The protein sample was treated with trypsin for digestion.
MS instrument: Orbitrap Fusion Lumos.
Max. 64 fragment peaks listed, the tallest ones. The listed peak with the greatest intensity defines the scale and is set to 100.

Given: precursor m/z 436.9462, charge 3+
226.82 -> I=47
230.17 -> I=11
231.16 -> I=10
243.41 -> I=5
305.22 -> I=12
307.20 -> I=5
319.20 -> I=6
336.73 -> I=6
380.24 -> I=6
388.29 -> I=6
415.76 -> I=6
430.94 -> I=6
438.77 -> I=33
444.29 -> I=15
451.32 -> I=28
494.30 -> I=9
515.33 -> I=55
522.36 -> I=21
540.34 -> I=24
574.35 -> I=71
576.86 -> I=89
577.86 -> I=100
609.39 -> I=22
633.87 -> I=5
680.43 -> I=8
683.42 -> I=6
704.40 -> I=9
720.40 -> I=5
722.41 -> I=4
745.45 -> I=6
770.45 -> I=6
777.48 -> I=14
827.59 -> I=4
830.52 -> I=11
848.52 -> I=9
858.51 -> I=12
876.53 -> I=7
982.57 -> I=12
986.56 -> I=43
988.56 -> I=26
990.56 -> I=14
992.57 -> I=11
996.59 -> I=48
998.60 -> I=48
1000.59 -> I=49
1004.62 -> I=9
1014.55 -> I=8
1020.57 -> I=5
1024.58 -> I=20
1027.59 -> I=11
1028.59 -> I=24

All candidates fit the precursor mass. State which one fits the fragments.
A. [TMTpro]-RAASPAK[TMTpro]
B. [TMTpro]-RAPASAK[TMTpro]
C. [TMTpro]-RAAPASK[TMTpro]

B, [TMTpro]-RAPASAK[TMTpro].

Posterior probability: 99%
Marked peaks:
b2-NH3	515.33
y1	451.32
y3	609.39
y2	522.36
y5	777.48
b6	858.51
tag ion	305.22
a6	830.52
b1 2+	231.16
y6	848.52
y4	680.43
b4-NH3	683.42
b5-NH3	770.45
parent-H2O 3+	430.94